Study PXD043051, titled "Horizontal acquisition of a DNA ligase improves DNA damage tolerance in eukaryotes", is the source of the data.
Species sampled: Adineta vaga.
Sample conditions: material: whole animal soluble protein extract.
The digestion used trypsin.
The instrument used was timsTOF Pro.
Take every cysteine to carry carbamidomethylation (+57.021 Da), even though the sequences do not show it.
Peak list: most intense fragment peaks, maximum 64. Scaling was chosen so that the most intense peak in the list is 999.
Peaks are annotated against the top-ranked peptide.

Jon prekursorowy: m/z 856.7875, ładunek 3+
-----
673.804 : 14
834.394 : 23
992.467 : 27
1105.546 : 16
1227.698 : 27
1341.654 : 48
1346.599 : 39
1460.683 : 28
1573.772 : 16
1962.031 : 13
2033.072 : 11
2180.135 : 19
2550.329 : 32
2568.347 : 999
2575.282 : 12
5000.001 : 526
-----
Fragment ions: 1341.654 -> y12; 1227.698 -> b11; 1962.031 -> b18; 2033.072 -> b19 +A; 2180.135 -> b20 +F; 2568.347 -> p
Peptide call: VRETVLILSTDPAHNISDAFNQK, about even
Observed mass: 2567.341 Da
Apparently also in the isolation window: TTFFHHEYPWIISASDDQTIR [z=3] - 834.394 -> y7; 992.467 -> y9; 1105.546 -> y10; 1346.599 -> b10